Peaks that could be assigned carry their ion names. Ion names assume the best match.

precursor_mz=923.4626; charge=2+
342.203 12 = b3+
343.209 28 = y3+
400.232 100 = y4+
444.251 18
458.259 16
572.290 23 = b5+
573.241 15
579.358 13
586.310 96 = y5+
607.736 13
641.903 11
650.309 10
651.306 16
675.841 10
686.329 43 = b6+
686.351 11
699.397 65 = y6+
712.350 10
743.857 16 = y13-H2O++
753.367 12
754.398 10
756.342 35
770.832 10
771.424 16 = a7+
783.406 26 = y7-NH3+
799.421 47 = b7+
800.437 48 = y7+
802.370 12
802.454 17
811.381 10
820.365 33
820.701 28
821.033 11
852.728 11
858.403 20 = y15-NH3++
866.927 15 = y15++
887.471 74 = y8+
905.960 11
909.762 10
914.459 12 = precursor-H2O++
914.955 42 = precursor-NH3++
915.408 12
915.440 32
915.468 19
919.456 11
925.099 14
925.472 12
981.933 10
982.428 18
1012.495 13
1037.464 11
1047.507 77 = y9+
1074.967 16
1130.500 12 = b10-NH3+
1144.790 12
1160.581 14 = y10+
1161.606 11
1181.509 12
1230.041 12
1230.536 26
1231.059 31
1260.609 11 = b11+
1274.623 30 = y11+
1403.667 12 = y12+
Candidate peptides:
- ILDTENLC(+57.02)STLWGPAR	0.99
Mods: carbamidomethylation on C8 | Chemical formula: C80H128N22O26S | Theoretical neutral mass: 1844.9091 Da | Precursor error: +0.8 ppm | Matched intensity: 57% | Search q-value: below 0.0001 | Neutral mass: 1844.911 Da | Residues whose order the peaks leave open: L2-D3, P14-R16

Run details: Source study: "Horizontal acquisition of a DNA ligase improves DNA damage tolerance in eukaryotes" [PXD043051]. The sample analysed here came from Adineta vaga. Experimental condition: material: whole animal soluble protein extract. Digestion enzyme: trypsin. Acquisition instrument: timsTOF Pro.